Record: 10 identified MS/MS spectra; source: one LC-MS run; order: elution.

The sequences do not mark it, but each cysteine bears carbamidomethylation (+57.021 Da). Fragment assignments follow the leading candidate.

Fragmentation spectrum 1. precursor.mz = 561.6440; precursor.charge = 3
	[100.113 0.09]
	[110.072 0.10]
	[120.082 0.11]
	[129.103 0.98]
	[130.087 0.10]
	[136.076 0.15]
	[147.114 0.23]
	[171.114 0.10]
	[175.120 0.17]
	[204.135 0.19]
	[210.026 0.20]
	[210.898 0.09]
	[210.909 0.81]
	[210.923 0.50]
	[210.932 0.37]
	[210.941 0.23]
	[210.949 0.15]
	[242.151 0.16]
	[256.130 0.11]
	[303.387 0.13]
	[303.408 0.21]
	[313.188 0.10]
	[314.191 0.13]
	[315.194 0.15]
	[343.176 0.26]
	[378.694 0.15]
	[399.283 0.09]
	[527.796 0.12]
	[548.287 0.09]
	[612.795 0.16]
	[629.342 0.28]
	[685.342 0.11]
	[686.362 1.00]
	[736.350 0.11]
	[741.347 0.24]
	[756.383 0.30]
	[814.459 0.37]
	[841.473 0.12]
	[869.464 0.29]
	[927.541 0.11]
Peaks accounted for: 175.120 y1, 629.342 y6, 686.362 y7, 814.459 y8, 927.541 y9, 548.287 b4, 685.342 b5, 343.176 b5²⁺, 756.383 b6, 378.694 b6²⁺, 869.464 b7, 527.796 b9²⁺, 841.473 a7, 256.130 internal GPT, 110.072 immonium H, 136.076 immonium Y
Proposed sequence: YRVEHALKGPTQAGR [0.99]
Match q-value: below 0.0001
Protein: Glucosidase II subunit alpha (GCS2alpha, Q7KMM4)
Taxon: Drosophila melanogaster

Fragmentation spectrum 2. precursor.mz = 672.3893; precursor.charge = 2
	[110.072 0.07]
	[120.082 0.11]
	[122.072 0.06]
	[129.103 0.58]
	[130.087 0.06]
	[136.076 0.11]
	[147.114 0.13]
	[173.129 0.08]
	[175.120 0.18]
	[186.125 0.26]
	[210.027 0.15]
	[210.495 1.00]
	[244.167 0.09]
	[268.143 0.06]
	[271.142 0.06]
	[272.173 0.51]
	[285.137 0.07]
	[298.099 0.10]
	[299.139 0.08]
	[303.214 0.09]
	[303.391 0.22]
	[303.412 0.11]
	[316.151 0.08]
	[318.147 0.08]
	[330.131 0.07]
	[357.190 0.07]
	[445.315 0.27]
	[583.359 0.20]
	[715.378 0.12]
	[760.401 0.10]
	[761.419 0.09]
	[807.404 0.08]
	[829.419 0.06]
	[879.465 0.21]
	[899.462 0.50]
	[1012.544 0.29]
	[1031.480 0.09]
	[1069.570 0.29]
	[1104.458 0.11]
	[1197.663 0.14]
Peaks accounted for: 147.114 y1, 445.315 y4, 761.419 y7, 583.359 b5, 899.462 b8, 1012.544 b9, 1069.570 b10, 1197.663 b11, 129.103 y1-H2O, 130.087 y1-NH3, 316.151 internal SDL
Proposed sequence: LRVVDNSDLGKK [0.90]
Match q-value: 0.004
Protein: Large ribosomal subunit protein uL14m (mRpL14, Q9W4Z2)
Taxon: Drosophila melanogaster

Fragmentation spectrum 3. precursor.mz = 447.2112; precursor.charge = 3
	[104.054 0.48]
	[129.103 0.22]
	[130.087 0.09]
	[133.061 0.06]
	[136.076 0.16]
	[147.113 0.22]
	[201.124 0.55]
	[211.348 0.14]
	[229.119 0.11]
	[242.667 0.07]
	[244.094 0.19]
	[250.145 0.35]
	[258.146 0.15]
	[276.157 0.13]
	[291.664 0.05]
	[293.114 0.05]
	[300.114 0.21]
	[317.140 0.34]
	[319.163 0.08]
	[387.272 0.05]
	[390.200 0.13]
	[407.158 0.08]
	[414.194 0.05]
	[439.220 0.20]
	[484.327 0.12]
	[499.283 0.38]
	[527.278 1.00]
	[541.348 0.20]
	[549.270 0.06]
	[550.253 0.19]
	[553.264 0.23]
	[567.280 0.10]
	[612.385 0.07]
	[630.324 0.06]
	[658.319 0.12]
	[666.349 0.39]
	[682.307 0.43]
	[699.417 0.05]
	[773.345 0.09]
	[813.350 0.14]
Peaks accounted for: 147.113 y1, 276.157 y2, 439.220 y3, 567.280 y4, 682.307 y5, 813.350 y6, 317.140 b2, 414.194 b3, 527.278 b4, 658.319 b5, 773.345 b6, 129.103 y1-H2O, 130.087 y1-NH3, 258.146 y2-H2O, 549.270 y4-H2O, 550.253 y4-NH3, 300.114 b2-NH3, 499.283 a4, 630.324 a5, 244.094 internal DQ, 293.114 internal YE, 407.158 internal DQY, 104.054 immonium M, 136.076 immonium Y
Proposed sequence: CRPLMDQYEK [0.99]
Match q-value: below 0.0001
Probably mixed in: ANTPATSSAGPVLR (3+, m/z 447.91): 387.272 y3, 484.327 y4, 541.348 y5, 612.385 y6, 699.417 y7

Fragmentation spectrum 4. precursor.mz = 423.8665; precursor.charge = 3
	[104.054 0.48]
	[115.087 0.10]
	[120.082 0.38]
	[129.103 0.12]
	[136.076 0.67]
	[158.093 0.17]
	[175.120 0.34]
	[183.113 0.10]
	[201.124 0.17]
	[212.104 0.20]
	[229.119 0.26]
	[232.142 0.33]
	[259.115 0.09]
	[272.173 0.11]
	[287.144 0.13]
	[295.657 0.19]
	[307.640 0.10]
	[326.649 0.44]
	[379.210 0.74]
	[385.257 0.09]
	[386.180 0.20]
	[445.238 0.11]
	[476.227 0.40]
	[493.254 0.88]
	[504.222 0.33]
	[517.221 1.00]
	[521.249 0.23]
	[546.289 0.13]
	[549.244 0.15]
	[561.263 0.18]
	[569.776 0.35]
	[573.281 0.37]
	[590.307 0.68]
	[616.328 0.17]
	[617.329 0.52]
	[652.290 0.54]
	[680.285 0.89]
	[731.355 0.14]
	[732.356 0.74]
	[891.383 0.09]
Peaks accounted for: 175.120 y1, 232.142 y2, 379.210 y3, 493.254 y4, 590.307 y5, 295.657 y5²⁺, 569.776 y9²⁺, 517.221 b4, 259.115 b4²⁺, 680.285 b5, 891.383 b7, 158.093 y1-NH3, 476.227 y4-NH3, 573.281 y5-NH3, 287.144 y5-NH3²⁺, 561.263 y9-NH3²⁺, 652.290 a5, 212.104 internal PN, 386.180 internal NRD, 549.244 internal NRDY, 104.054 immonium M, 120.082 immonium F, 136.076 immonium Y
Proposed sequence: MNRDYPNFGR [0.99]
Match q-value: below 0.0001
Protein: Rhythmically expressed gene 2 protein (Reg-2, Q94915)
Taxon: Drosophila melanogaster

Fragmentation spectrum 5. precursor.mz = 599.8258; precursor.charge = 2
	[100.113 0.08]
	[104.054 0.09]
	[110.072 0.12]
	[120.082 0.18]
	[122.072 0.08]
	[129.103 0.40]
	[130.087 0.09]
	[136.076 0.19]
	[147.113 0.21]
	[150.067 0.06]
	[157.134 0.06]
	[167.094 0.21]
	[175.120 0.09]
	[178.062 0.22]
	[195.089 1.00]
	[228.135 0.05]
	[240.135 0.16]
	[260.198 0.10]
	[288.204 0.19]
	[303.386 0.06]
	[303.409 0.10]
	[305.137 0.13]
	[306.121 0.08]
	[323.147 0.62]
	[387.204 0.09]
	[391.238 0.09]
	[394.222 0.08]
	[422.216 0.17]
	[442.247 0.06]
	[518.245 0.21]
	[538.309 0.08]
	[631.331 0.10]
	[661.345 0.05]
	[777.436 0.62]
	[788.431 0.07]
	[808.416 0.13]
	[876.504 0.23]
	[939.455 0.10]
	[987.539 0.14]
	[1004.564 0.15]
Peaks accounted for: 147.113 y1, 260.198 y2, 391.238 y3, 538.309 y4, 777.436 y7, 876.504 y8, 1004.564 y9, 195.089 b2, 323.147 b3, 422.216 b4, 661.345 b7, 808.416 b8, 939.455 b9, 129.103 y1-H2O, 130.087 y1-NH3, 987.539 y9-NH3, 305.137 b3-H2O, 306.121 b3-NH3, 167.094 a2, 394.222 a4, 228.135 internal QV, 240.135 internal PAA, 387.204 internal PAAF, 518.245 internal PAAFM, 631.331 internal PAAFMI, 104.054 immonium M, 110.072 immonium H, 120.082 immonium F
Proposed sequence: GHQVPAAFMIK [0.99]
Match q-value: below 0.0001
Protein: Dipeptidase B, isoform A (Dip-B, Q9VFQ9)
Taxon: Drosophila melanogaster

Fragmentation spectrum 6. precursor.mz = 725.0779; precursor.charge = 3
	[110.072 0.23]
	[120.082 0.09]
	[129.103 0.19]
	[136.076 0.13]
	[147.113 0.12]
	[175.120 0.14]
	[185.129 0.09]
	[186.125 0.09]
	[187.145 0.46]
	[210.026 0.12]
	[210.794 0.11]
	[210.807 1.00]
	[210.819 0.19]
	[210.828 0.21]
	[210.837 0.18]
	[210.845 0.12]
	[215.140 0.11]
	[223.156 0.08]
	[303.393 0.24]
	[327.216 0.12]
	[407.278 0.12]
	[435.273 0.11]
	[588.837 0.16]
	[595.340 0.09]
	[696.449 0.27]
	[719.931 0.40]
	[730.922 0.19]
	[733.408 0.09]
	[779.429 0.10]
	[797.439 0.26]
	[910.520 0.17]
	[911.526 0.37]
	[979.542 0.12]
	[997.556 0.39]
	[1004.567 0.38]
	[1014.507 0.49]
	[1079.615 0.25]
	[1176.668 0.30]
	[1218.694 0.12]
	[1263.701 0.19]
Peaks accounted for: 147.113 y1, 911.526 y8, 1079.615 y10, 1176.668 y11, 588.837 y11²⁺, 1263.701 y12, 595.340 b5, 797.439 b7, 910.520 b8, 997.556 b9, 129.103 y1-H2O, 175.120 b3-H2O²⁺, 779.429 b7-H2O, 979.542 b9-H2O
Proposed sequence: RLPPMTTISPPAPPKEEAIK [0.90]
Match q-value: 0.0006

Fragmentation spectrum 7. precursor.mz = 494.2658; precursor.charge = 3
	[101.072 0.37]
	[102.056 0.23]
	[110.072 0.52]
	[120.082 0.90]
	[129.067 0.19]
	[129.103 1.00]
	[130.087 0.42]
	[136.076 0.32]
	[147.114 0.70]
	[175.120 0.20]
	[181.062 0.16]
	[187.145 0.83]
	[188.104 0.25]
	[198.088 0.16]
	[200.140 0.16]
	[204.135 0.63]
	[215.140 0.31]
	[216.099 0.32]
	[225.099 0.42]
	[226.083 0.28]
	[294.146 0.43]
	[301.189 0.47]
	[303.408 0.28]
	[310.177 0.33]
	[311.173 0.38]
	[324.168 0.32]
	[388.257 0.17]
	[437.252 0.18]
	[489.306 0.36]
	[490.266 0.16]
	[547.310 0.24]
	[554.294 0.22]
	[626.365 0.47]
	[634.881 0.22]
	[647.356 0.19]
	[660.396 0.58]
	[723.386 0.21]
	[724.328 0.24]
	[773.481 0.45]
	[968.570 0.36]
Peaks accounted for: 147.114 y1, 204.135 y2, 388.257 y4, 489.306 y5, 626.365 y6, 129.103 y1-H2O, 130.087 y1-NH3, 490.266 y9-NH3²⁺, 554.294 y10-H2O²⁺, 225.099 b2-H2O, 226.083 b2-NH3, 724.328 b6-H2O, 101.072 a1, 102.056 immonium E, 110.072 immonium H
Proposed sequence: QNIEQEIHTAIGK [0.90]
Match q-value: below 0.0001
Protein: GH07821p (mRpS22, Q9VAY9)
Taxon: Drosophila melanogaster

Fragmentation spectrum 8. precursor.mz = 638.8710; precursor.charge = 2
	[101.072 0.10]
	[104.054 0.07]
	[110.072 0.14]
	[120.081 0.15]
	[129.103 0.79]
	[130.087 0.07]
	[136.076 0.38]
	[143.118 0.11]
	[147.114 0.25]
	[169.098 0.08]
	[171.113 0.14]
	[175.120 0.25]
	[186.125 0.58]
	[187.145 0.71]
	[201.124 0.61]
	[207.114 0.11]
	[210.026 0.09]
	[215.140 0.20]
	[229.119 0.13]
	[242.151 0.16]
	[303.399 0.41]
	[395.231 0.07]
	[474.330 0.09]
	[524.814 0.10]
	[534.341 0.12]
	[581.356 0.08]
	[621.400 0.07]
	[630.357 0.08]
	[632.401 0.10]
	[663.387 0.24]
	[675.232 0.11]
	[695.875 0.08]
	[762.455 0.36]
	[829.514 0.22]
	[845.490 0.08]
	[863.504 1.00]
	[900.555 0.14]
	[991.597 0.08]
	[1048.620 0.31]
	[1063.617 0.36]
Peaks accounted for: 175.120 y1, 534.341 y4, 663.387 y5, 762.455 y6, 863.504 y7, 991.597 y8, 1048.620 y9, 524.814 y9²⁺, 581.356 y10²⁺, 229.119 b2, 845.490 y7-H2O, 201.124 a2, 630.357 precursor-NH3²⁺, 120.081 immonium F
Proposed sequence: DIGKTVEFLVR [0.99]
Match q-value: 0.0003
Protein: AT02348p (UQCR-C2, Q9VV75)
Taxon: Drosophila melanogaster
Probably mixed in: TIYAGNAILTLK (2+, m/z 639.38): 147.114 y1, 215.140 b2, 474.330 y4, 829.514 y8, 900.555 y9, 1063.617 y10

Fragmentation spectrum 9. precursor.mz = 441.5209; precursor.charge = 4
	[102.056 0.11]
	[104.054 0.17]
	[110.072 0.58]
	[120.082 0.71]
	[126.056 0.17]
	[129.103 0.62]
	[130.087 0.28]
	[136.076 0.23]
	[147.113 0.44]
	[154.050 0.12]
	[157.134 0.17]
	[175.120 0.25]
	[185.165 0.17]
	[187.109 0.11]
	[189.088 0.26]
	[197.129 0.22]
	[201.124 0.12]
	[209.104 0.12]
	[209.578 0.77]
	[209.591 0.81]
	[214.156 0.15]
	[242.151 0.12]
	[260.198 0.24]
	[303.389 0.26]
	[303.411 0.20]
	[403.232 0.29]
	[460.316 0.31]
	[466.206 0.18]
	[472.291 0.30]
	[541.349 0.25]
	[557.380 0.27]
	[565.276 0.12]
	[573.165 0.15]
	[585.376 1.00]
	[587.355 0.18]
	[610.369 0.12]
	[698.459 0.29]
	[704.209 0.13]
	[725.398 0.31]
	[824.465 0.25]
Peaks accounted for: 147.113 y1, 260.198 y2, 610.369 y5, 725.398 y6, 824.465 y7, 472.291 b4, 585.376 b5, 698.459 b6, 129.103 y1-H2O, 130.087 y1-NH3, 557.380 a5, 466.206 internal VDNH, 110.072 immonium H
Proposed sequence: IRTTLLQIVDNHVIK [0.99]
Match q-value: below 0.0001
Protein: Large ribosomal subunit protein uL3m (mRpL3, Q9VXQ0)
Taxon: Drosophila melanogaster

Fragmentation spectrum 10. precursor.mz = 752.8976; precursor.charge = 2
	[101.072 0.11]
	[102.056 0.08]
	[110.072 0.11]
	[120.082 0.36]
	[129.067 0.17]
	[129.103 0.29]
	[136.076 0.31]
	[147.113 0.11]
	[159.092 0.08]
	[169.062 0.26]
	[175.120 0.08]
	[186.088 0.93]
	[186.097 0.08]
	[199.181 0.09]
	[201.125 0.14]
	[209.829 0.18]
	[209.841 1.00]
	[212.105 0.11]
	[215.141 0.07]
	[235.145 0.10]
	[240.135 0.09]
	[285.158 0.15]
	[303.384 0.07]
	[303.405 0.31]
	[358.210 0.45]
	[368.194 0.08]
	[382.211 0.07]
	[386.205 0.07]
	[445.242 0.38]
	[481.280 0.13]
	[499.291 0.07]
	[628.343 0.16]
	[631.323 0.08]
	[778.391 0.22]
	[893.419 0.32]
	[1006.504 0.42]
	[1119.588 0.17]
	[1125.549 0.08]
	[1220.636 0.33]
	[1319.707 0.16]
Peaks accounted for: 147.113 y1, 358.210 y3, 445.242 y4, 631.323 y5, 778.391 y6, 893.419 y7, 1006.504 y8, 1119.588 y9, 1220.636 y10, 1319.707 y11, 186.088 b2, 285.158 b3, 386.205 b4, 499.291 b5, 129.103 y1-H2O, 169.062 b2-NH3, 368.194 b4-H2O, 481.280 b5-H2O, 201.125 internal VT, 212.105 internal PN, 215.141 internal TL, 101.072 immonium Q, 120.082 immonium F, 159.092 immonium W
Proposed sequence: GQVTLIDFWSPNK [0.99]
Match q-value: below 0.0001
Protein: Trans-1,2-dihydrobenzene-1,2-diol dehydrogenase (Dmel\CG3609, Q9VQB4)
Taxon: Drosophila melanogaster

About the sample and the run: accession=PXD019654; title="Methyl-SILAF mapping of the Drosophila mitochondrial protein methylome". Sample species: Drosophila melanogaster. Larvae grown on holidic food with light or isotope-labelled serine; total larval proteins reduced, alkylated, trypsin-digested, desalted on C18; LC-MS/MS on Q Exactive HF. Proteolysis was carried out with trypsin. Dissociation method: HCD.